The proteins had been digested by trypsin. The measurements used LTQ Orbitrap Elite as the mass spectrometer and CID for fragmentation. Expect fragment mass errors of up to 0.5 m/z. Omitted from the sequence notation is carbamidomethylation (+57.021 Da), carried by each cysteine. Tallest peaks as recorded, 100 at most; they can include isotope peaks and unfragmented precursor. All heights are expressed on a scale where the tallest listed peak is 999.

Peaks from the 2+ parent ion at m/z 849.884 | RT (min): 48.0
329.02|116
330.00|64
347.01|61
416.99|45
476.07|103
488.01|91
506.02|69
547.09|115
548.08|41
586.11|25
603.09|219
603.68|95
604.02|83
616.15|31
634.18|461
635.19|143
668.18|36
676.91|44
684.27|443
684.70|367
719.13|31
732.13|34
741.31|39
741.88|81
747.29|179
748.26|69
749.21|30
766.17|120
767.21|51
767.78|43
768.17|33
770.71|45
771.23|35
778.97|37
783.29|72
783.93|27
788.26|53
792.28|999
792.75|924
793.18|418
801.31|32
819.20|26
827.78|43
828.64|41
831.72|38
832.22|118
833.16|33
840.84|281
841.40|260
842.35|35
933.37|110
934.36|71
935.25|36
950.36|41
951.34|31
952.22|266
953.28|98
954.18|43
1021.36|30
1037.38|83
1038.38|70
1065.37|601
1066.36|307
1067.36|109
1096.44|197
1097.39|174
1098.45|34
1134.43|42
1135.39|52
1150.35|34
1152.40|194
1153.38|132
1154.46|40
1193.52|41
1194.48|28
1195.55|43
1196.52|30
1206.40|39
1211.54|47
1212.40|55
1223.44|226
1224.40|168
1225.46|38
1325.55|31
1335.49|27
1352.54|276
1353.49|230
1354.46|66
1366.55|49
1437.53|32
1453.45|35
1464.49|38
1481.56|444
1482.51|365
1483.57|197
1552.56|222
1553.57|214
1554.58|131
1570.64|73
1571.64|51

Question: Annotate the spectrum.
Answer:
ion	m/z
y3-H2O	329.02
y3	347.01
y4	476.07
b4	488.01
y5	547.09
y5 13C	548.08
b5-NH3	586.11
b5	603.09
y6-H2O	616.15
y6	634.18
y6 13C	635.19
y11++	684.27
y12++	741.88
y7	747.29
b6	766.17
b6 13C	767.21
y13++	792.28
prec-H2O++	840.84
y8	933.37
b7	952.22
b7 13C	953.28
a8	1037.38
b8	1065.37
b8 13C	1066.36
y9	1096.44
y9 13C	1097.39
b9-H2O	1134.43
b9-NH3	1135.39
b9	1152.40
b9 13C	1153.38
y10-H2O	1193.52
b10-NH3	1206.40
y10	1211.54
b10	1223.44
b10 13C	1224.40
b11-NH3	1335.49
b11	1352.54
b11 13C	1353.49
b12	1481.56
b13	1552.56
b13 13C	1553.57

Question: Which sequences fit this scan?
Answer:
#1 DTDRDYWLSAEEAK	0.99

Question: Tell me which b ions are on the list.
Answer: b4, b5, b6, b7, b8, b9, b10, b11, b12 and b13.

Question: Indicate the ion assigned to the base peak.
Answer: The peak at m/z 792.28 is y13++: the last 13 residues (TDRDYWLSAEEAK), charge 2+.